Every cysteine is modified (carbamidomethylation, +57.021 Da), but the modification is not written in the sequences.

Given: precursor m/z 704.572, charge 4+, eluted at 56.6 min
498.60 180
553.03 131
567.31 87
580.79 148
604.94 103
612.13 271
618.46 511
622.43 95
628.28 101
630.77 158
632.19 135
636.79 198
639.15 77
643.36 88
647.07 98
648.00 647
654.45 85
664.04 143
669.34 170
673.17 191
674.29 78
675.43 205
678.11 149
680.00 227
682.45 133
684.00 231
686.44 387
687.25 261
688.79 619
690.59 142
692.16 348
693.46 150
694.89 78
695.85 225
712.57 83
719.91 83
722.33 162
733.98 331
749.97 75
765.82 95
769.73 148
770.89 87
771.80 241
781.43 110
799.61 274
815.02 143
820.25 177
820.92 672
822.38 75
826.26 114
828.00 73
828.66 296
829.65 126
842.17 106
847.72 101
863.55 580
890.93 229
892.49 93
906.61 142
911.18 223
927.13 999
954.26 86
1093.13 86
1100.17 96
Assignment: VEKFIYENHPDVFSDSSM(ox)DHFQK 99%
Modified residues: oxidation on M18
Molecular formula: C126H179N31O41S
Calculated mass: 2814.2595 Da
Backbone bonds with an ion: 5 of 22
Source protein: Myozenin-1 (Myoz1, Q9JK37)
Location: 67-89
Peak assignments: 580.79 b9(2+), 722.33 y12(2+), 733.98 y18(3+), 828.66 y14(2+), 863.55 y21(3+), 892.49 b7-17, 911.18 b15(2+), 1100.17 y18(2+)

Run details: Taxon: Mus musculus. The protease here was trypsin. Analysis was carried out on LTQ Orbitrap Elite. Fragments were measured at unit resolution, so match them within 0.5 m/z.